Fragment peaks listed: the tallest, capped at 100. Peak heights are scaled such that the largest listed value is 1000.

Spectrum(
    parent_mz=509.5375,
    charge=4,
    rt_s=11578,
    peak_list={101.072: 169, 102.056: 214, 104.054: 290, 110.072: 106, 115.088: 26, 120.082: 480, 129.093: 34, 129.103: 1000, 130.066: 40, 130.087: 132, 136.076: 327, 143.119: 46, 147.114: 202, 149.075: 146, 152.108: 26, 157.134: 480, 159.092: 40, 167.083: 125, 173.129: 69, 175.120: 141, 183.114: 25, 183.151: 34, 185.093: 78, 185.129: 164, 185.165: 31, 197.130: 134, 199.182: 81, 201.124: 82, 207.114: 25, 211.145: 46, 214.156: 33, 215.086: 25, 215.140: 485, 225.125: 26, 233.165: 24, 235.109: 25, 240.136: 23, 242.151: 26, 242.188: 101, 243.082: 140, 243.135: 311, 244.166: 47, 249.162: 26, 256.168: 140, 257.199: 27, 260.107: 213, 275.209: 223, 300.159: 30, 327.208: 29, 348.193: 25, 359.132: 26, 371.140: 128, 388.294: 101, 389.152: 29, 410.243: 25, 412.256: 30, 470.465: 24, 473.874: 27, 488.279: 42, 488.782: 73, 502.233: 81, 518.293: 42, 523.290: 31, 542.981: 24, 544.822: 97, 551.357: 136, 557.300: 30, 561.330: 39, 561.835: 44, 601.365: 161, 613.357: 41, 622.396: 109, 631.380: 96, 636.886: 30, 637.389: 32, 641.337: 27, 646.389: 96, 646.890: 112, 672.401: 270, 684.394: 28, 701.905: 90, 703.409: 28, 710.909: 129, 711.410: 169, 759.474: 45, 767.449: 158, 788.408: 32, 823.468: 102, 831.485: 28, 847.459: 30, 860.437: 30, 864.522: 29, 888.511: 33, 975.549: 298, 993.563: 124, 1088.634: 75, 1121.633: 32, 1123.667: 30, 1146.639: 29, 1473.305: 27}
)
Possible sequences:
  LEMQIEGLKEELAYLKK (prob. 99%)
Monoisotopic mass: 2034.1071 Da; Precursor mass error: +6.8 ppm; Matched intensity: 53%; Backbone bonds with an ion: 14 of 16; From protein: Keratin, type I cytoskeletal 19 (KRT19, P08727); Location: 200-216; Organism: Homo sapiens; Precursor neutral mass: 2034.121 Da; Residues whose order the peaks leave open: L1-E2, E11-L12
Fragment matches:
129.103,y1-H2O
215.140,a2
136.076,Imm-Y
243.135,b2
975.549,y8-H2O
104.054,Imm-M
275.209,y2
102.056,Imm-E
147.114,y1
711.410,y12^2 iso1
101.072,Imm-Q
767.449,y13^2
551.357,y4
130.087,y1-NH3
710.909,y12^2
371.140,int EMQ-H2O
993.563,y8
646.890,y11^2 iso1
622.396,y5
388.294,y3
646.389,y11^2
701.905,y12-H2O^2
502.233,b4
561.835,y9^2 iso1
488.279,y8-H2O^2
561.330,y9^2
637.389,y11-H2O^2
300.159,int IEG
412.256,y10^3
864.522,y7
389.152,int EMQ
831.485,y14^2
257.199,y2-H2O
225.125,b2-H2O
348.193,int LAY

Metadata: The biological source of the sample is Homo sapiens. Conditions of this sample: material: cell line; strain: OVCA433. Fragmentation was carried out by HCD.